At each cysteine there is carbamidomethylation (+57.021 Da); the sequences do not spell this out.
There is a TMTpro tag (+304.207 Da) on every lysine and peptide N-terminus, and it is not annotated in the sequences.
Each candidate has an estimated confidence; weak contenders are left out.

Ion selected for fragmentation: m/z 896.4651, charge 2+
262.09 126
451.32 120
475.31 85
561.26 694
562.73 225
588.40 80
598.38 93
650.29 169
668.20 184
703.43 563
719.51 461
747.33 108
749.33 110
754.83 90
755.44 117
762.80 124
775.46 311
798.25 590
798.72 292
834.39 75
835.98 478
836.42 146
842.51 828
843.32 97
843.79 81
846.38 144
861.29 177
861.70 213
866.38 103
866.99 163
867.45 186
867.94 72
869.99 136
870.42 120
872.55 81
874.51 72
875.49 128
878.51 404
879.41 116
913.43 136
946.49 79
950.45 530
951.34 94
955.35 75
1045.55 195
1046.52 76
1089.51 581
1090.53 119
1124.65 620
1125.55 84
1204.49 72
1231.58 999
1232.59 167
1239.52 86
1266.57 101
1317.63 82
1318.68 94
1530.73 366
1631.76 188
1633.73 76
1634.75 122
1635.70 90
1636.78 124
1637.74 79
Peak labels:
262.09 y2 +SR
561.26 y5 +SPD
747.33 y7 +AD
846.38 y8 +V
1089.51 y10 +GW
1204.49 y11 +D
1317.63 y12 +L
475.31 b2 +GL
588.40 b3 +L
703.43 b4 +D
946.49 b6 +GW
1045.55 b7 +V
1231.58 b9 +AD
1318.68 b10 +S
1530.73 b12 +PD
650.29 y12-18(2+)
1046.52 b7 iso1
1090.53 y10 iso1
1232.59 b9 iso1
Interpretation: GLLDGWVADSPDSR
Reliability: firm
Modifications: only the fixed ones; Theoretical neutral mass: 1790.9124 Da; Intensity explained: 35%; Bond coverage: 8 of 13; Organism: Streptomyces formicae; Residues the ladder does not order: G1-L2, G5-W6, A8-D9, P11-D12, S13-R14

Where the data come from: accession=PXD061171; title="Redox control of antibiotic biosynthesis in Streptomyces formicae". Sample organism: Streptomyces formicae. Sample conditions: material: whole-cell biomass; medium: SFM agar; time: 5 days growth. The proteins underwent trypsin digestion. Acquisition details: instrument Orbitrap Eclipse, fragmentation CID. MS2 resolution: low (0.5 m/z tolerance).